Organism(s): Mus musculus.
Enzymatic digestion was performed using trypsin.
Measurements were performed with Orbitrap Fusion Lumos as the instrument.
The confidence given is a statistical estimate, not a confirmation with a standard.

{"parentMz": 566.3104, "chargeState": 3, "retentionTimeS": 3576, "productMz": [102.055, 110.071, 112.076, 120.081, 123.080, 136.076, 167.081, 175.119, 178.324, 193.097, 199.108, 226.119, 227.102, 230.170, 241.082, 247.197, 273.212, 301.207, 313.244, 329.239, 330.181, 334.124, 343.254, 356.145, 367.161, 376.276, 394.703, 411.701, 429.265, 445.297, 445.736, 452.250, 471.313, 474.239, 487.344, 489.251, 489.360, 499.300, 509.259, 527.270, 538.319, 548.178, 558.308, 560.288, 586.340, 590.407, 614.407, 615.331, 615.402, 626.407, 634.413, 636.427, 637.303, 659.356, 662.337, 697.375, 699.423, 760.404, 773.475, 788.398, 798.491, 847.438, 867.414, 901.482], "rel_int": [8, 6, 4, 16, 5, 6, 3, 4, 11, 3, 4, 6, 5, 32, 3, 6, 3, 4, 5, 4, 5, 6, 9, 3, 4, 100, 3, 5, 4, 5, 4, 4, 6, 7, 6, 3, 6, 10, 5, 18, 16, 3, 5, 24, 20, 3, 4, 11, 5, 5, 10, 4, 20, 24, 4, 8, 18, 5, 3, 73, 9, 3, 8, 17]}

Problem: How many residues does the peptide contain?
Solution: 12 residues in total.

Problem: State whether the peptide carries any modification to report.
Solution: Yes. Modification(s): a TMT 6/10/11-plex tag on the N-terminus, trioxidation on C11 and a TMT 6/10/11-plex tag on K12.

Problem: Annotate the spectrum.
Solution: 376.276 is y1; 788.398 is b6; 230.170 is cleaved tag; 560.288 is b4; 659.356 is b5; 527.270 is y2; 901.482 is b7; 102.055 is imm(E); 697.375 is y4; 760.404 is a6; 509.259 is y2-H2O; 489.251 is b3

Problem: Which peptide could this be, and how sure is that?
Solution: (+229.16)-DGSAVEIVGLC(+47.98)K(+229.16)
Assignment confidence: 90%

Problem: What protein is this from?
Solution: Glycogen debranching enzyme (Agl, F8VPN4), residues 1280 to 1291.

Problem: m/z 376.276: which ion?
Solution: mz=376.276; ion=y1; description=the last residue (K), charge 1+